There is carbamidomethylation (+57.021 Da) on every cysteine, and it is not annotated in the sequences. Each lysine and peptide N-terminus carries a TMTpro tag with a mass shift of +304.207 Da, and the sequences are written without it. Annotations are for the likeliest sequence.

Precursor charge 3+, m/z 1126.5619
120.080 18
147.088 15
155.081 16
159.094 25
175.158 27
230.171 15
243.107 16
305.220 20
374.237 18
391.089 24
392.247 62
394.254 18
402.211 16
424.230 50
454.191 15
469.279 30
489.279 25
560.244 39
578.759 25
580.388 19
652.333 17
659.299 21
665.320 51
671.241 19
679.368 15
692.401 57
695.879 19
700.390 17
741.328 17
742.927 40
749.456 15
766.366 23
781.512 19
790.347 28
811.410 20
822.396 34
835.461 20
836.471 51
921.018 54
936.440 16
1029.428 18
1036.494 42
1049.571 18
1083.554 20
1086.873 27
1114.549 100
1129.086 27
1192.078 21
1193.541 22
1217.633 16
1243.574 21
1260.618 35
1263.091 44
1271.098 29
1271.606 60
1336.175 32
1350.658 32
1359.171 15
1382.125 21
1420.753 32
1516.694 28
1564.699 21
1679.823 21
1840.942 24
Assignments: 392.247 is b1 | 1271.606 is b17^2+ | 692.401 is y6^2+ | 836.471 is y4 | 1263.091 is b17-NH3^2+ | 742.927 is y7^2+ | 822.396 is b4 | 1336.175 is y18^2+ | 159.094 is Imm-W | 1564.699 is b11 | 936.440 is b5 | 679.368 is a3
Call: SWEDNQQGDEALDTTKDPCQK (prob. 90%)
Modifications: only the fixed ones
Calculated mass: 3376.6663 Da
Precursor error: -0.7 ppm
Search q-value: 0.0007
From protein: Testican-2 (SPOCK2, Q92563)
Location: 72-92
Taxon: Homo sapiens
Order taken from the database: W2-E3, Q6-A11, L12-T14, K16-D17, P18-K21

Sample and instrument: In terms of species, the sample is from Homo sapiens. Sample details: run type: fraction series; material: spinal cord tissue; extract: high-pH reversed-phase peptide fraction; fraction: 54. Proteins were cut into peptides with trypsin. Setup: Orbitrap Astral, HCD.